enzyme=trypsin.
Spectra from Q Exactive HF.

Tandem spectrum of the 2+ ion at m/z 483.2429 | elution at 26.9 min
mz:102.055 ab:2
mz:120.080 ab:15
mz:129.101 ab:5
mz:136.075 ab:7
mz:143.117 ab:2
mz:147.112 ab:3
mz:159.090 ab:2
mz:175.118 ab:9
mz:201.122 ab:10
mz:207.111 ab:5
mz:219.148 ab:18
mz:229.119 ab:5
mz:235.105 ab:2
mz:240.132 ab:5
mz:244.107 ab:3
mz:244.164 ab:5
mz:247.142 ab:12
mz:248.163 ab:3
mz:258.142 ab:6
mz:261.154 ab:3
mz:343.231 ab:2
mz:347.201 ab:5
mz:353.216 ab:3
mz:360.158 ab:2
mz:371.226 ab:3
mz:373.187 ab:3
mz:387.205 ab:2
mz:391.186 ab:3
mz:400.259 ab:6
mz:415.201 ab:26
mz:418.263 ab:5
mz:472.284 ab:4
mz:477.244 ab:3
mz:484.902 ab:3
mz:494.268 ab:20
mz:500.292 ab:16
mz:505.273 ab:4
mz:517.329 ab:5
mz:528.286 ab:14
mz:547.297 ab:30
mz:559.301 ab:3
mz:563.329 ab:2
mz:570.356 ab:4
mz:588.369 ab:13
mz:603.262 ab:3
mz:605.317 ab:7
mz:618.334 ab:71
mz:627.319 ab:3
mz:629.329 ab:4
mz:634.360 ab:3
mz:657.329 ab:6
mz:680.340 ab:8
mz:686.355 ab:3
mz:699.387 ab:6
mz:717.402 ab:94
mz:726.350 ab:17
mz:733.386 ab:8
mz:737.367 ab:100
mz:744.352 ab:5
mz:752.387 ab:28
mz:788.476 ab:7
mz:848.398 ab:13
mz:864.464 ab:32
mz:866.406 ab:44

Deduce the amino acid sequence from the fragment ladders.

Precursor m/z 483.2429 at 2+ works out to 964.471 Da neutral mass.

Take water plus a proton (19.018) as the start and read the y series from the C-terminus:
y1 175.118: +156.100 = R
y3 347.201: +172.083 = possibly A + T
y4 494.268: +147.067 = F
y5 680.340: +186.072 = W
y6 737.367: +57.027 = G
y7 866.406: +129.039 = E
Last y ion to whole peptide (MH+): 99.07 = V

Combined: VEGWF[172.083]R. These steps give only the mass of each gap.

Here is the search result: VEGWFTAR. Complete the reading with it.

172.083: TA, 172.085 by calculation
The peptide's calculated mass is 964.477 Da.

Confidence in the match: very strong, 99%
Fragment ions: 102.055 [imm. E]; 120.080 [imm. F]; 159.090 [imm. W]; 175.118 [y1]; 201.122 [a2]; 229.119 [b2]; 258.142 [a3]; 347.201 [y3]; 477.244 [y4-NH3]; 494.268 [y4]; 680.340 [y5]; 737.367 [y6]; 848.398 [y7-H2O]; 866.406 [y7]